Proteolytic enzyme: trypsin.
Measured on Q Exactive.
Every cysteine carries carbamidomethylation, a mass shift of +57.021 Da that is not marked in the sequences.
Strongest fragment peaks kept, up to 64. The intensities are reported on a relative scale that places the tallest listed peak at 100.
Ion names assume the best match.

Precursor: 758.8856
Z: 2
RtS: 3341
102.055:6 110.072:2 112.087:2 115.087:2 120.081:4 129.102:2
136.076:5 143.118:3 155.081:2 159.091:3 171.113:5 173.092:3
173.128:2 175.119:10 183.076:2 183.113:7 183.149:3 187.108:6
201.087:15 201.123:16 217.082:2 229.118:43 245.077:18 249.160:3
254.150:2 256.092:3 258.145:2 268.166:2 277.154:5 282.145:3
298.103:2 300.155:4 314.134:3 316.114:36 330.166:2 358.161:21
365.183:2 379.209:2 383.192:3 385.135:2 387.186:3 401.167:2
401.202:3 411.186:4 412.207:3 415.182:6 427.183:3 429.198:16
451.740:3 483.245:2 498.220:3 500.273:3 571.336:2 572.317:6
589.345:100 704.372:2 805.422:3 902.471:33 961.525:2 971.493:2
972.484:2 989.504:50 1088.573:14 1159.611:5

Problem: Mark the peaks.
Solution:
175.119: y(1) +R
379.209: y(3) +GF
589.345: y(5) +PL
704.372: y(6) +D
805.422: y(7) +T
902.471: y(8) +P
451.740: y(8)^2
989.504: y(9) +S
1088.573: y(10) +V
1159.611: y(11) +A
229.118: b(2) +LD
358.161: b(3) +E
429.198: b(4) +A
572.317: y(5)-NH3
971.493: y(9)-H2O
972.484: y(9)-NH3
411.186: b(4)-H2O
201.123: a(2)
330.166: a(3)
401.202: a(4)
143.118: int AV-CO
171.113: int AV
173.092: int EA-CO
183.076: int EA-H2O
187.108: int VS
201.087: int EA
217.082: int TD
245.077: int DE
258.145: int AVS
268.166: int PLG
282.145: int EAV-H2O
298.103: int DEA-H2O
300.155: int EAV
314.134: int PTD
316.114: int DEA
383.192: int DPLG
387.186: int EAVS
401.167: int SPTD
415.182: int DEAV
102.055: immonium E
112.087: immonium R-NH3
120.081: immonium F

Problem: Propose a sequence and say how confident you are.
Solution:
1. LDEAVSPTDPLGFR, firm

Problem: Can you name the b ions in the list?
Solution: b2, b3 and b4.